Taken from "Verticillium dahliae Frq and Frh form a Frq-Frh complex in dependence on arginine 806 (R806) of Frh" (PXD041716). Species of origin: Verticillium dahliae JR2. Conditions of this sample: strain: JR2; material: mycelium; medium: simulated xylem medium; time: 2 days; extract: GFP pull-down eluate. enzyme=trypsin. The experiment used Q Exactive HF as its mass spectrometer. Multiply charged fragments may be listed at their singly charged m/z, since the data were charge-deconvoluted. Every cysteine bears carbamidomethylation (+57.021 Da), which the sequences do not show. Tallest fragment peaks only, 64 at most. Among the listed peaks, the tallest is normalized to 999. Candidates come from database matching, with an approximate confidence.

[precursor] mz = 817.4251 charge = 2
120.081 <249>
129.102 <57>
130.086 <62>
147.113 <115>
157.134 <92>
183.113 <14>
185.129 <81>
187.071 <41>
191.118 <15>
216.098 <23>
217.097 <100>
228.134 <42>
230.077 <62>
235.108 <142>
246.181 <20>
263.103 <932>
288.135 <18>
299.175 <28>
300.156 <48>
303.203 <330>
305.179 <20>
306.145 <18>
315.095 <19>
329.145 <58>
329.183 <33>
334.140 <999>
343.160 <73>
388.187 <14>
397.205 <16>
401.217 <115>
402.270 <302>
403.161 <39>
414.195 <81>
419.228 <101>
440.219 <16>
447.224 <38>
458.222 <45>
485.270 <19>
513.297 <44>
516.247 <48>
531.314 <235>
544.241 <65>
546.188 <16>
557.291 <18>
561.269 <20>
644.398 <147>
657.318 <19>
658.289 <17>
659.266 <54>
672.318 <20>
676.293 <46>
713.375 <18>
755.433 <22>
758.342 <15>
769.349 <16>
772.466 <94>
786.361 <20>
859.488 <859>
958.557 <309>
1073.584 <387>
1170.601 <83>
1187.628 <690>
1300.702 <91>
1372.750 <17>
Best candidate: FDALNDVSQIEVGVK (99%)
Monoisotopic mass: 1632.8359 Da; Intensity explained: 90%; Neutral mass: 1632.836 Da; Residues the ladder does not order: F1-D2, S8-Q9
Labelled peaks:
* 147.113 = y1
* 246.181 = y2
* 303.203 = y3
* 402.270 = y4
* 531.314 = y5
* 644.398 = y6
* 859.488 = y8
* 958.557 = y9
* 1073.584 = y10
* 1187.628 = y11
* 1300.702 = y12
* 263.103 = b2
* 334.140 = b3
* 447.224 = b4
* 561.269 = b5
* 676.293 = b6
* 129.102 = y1-H2O
* 130.086 = y1-NH3
* 755.433 = y7-NH3
* 1170.601 = y11-NH3
* 544.241 = b5-NH3
* 658.289 = b6-H2O
* 659.266 = b6-NH3
* 758.342 = b7-NH3
* 235.108 = a2
* 306.145 = a3
* 419.228 = a4
* 157.134 = internal-AL-CO
* 185.129 = internal-AL
* 187.071 = internal-DA
* 216.098 = internal-SQ
* 228.134 = internal-LN
* 230.077 = internal-ND
* 300.156 = internal-DAL
* 329.145 = internal-NDV
* 329.183 = internal-SQI
* 343.160 = internal-LND
* 414.195 = internal-DALN
* 458.222 = internal-SQIE
* 120.081 = immonium F